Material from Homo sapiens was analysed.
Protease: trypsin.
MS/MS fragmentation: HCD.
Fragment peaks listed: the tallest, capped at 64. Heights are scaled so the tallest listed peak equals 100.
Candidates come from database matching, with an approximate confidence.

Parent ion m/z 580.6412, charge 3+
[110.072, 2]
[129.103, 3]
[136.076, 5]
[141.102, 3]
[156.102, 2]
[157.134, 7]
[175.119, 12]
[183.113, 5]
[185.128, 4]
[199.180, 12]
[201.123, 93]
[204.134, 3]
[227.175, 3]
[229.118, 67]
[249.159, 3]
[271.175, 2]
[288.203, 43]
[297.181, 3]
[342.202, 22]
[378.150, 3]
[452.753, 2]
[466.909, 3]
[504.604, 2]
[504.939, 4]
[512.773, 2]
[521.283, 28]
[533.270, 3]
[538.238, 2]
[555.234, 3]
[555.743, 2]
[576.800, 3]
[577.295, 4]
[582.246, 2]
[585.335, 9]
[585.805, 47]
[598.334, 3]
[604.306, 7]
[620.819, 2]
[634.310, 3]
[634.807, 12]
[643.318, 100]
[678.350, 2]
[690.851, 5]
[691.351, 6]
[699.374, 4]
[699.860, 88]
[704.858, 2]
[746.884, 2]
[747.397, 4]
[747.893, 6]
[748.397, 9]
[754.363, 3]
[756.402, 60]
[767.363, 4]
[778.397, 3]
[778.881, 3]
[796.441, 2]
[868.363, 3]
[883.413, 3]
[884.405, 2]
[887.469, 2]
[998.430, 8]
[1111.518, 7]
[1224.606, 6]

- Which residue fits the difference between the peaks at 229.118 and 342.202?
  The two peaks differ by 113.084; this matches leucine or isoleucine (L/I), residue mass 113.084.

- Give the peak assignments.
  - y1 +R, 175.119
- y2 +I, 288.203
- y5 +PAE, 585.335
- y6 +Y, 748.397
- y7(2+) +R, 452.753
- y8(2+) +H, 521.283
- y9(2+) +E, 585.805
- y10(2+) +N(deam), 643.318
- y11(2+) +I, 699.860
- y11(3+), 466.909
- y12(2+) +L, 756.402
- y12(3+), 504.604
- b2 +DL, 229.118
- b3 +L, 342.202
- y2-17, 271.175
- y7-17, 887.469
- y8-17(2+), 512.773
- y9-18(2+), 576.800
- y9-17(2+), 577.295
- y10-18(2+), 634.310
- y10-17(2+), 634.807
- y11-18(2+), 690.851
- y11-17(2+), 691.351
- y12-18(2+), 747.397
- y12-17(2+), 747.893
- a2, 201.123
- int LL-28, 199.180
- int LL, 227.175
- int N(deam)EHR, 538.238
- imm H, 110.072
- imm Y, 136.076
- y12(3+) 13C, 504.939

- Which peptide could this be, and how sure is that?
  DLLIN(deam)EHRYPAEIR, probability 99%